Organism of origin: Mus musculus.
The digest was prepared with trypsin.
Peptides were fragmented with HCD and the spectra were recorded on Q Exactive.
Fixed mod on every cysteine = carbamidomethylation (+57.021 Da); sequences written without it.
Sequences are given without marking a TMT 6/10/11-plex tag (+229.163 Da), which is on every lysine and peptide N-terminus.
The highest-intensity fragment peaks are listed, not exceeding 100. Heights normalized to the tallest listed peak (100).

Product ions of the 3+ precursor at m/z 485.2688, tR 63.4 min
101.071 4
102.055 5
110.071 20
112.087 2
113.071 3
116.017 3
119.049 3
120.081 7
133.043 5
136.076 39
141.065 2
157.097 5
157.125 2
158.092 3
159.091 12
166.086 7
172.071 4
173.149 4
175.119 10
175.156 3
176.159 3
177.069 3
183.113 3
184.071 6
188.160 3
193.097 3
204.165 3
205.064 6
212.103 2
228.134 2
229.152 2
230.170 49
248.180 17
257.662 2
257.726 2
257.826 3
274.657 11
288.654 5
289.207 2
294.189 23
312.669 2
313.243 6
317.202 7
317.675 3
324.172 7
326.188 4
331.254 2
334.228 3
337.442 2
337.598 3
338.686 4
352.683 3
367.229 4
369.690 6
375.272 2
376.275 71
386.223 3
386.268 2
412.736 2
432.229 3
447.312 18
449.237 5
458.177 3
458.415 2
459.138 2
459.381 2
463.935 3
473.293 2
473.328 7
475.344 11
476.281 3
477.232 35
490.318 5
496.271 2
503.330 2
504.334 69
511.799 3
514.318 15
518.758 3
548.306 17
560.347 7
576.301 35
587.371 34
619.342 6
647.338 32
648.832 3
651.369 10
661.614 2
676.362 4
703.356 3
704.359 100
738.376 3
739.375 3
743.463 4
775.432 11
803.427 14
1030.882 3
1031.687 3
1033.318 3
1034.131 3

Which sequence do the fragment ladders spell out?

The precursor, m/z 485.2688 with charge state 3+, has neutral mass 1452.785 Da.

y ladder, starting at 19.018 for water plus a proton, read from the C-terminus:
y1 376.275: +357.257 = K(+229.16)
y2 447.312: +71.037 = A
y3 504.334: +57.022 = G
y4 651.369: +147.035 = M(+15.99)
Gap from the last y ion to MH+: 802.42 = a gap, left open

For the b series, read from the N-terminus and start from a proton (1.007):
b1 317.202: +316.195 = S with the terminal +229.16
b2 477.232: +160.030 = C(+57.02)
b3 576.301: +99.069 = V
b4 647.338: +71.037 = A
b5 704.359: +57.021 = G
b6 803.427: +99.068 = V

The peptide comes out as SCVAGVM[Oxidation]GAK, calculated mass 1452.783 Da.

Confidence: 99%
Identified fragments:
C(cam) immonium 133.043
int GV 157.097
int M[Oxidation]G-CO 177.069
int M[Oxidation]G 205.064
int VAG 228.134
tag ion 230.170
a1 289.207
y4-CH4SO^2 294.189
b1 317.202
y4-NH3^2 317.675
y4^2 326.188
y1 376.275
y2 447.312
a2 449.237
precursor-CH4SO^3 463.935
b2 477.232
y3 504.334
a3 548.306
b3 576.301
y4-CH4SO 587.371
a4 619.342
b4 647.338
y4 651.369
a5 676.362
b5 704.359
y6-CH4SO 743.463
a6 775.432
b6 803.427